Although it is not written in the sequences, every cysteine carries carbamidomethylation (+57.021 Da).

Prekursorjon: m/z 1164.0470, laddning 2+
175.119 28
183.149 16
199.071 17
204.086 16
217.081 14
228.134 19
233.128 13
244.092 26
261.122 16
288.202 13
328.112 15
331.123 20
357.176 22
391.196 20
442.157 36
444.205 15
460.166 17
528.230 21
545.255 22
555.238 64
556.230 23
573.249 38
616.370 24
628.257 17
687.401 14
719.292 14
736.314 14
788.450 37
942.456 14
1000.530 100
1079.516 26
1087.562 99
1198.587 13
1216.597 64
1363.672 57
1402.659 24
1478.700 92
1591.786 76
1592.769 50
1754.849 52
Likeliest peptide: ESENLYLDFESPDTANELLK (very high, 99%)
PTMs: none
Elemental formula: C102H155N23O39
Calculated mass: 2326.0853 Da
Intensity explained: 81%
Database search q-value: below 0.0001
Protein match: Nucleolar protein 58 (DPMN_188013, A0A9D4DPC5)
Residues: 24-43
Taxon: Dreissena polymorpha
Neutral mass: 2326.079 Da
Residues the ladder does not order: E1-S2, E3-N4, P12-D13, N16-K20
Fragment annotation:
| m/z | ion |
|---|---|
| 1000.530 | y(9) |
| 1087.562 | y(10) |
| 1478.700 | y(13) |
| 1591.786 | y(14) |
| 1216.597 | y(11) |
| 555.238 | b(5)-H2O |
| 1363.672 | y(12) |
| 1754.849 | y(15) |
| 573.249 | b(5) |
| 788.450 | y(7) |
| 442.157 | b(4)-H2O |
| 244.092 | EN internal |
| 616.370 | y(5) |
| 556.230 | b(5)-NH3 |
| 545.255 | a(5) |
| 357.176 | ENL internal |
| 331.123 | SEN internal |
| 391.196 | NLY internal |
| 228.134 | NL internal |
| 460.166 | b(4) |
| 628.257 | PDTANE internal |
| 199.071 | b(2)-H2O |
| 328.112 | b(3)-H2O |
| 444.205 | SENL internal |
| 736.314 | b(6) |
| 217.081 | b(2) |
| 719.292 | b(6)-NH3 |
| 687.401 | y(6) |
| 1198.587 | y(11)-H2O |

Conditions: Organism of origin: Dreissena polymorpha. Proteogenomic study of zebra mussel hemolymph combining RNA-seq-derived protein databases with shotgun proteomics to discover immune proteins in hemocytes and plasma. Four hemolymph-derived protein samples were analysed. Protease for the digest: trypsin. Instrument | Q Exactive.